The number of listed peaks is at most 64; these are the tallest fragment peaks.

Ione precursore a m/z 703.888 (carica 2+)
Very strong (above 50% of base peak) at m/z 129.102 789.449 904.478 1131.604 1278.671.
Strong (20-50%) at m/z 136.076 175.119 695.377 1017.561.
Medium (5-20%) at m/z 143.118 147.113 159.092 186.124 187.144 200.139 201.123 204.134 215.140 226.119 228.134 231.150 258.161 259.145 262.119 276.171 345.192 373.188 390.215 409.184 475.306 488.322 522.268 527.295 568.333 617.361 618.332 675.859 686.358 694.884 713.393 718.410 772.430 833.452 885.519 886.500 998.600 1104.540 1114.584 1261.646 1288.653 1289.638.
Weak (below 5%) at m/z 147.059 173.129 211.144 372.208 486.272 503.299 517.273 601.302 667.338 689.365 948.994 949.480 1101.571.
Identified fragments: [(1131.604, "y10"), (1278.671, "y11"), (904.478, "y8"), (789.449, "y7"), (1017.561, "y9"), (175.119, "y1"), (695.377, "precursor-17^2"), (718.410, "y6"), (694.884, "precursor-18^2"), (488.322, "y4"), (276.171, "b2"), (373.188, "b3-17"), (1114.584, "y10-17"), (390.215, "b3"), (772.430, "y7-17"), (618.332, "b5"), (475.306, "a4"), (262.119, "FN internal"), (228.134, "NL internal"), (617.361, "y5"), (258.161, "b2-18"), (1261.646, "y11-17"), (200.139, "NL-28 internal"), (259.145, "b2-17"), (201.123, "LS internal"), (486.272, "b4-17"), (173.129, "LS-28 internal"), (503.299, "b4"), (601.302, "b5-17"), (1101.571, "b10-18"), (372.208, "b3-18"), (689.365, "b6")]
Matches:
  KFNLDATELSIR, 99%
Modified residues: none; Chemical formula: C62H103N17O20; Calculated monoisotopic mass: 1405.7565 Da; Matched intensity: 64%; Backbone bonds with an ion: 9 of 11; Residues the ladder does not order: L9-I11

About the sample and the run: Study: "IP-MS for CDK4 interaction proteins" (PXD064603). Derived from Homo sapiens. Sample details: strain: HEK-293T; material: cells; genotype: Flag-CDK4 overexpression; treatment: anti-Flag immunoprecipitation; time: 48 h after transfection; extract: Flag M2-agarose pull-down, SDS-PAGE. enzyme=trypsin. Fragmentation: HCD; instrument: Orbitrap Fusion Lumos.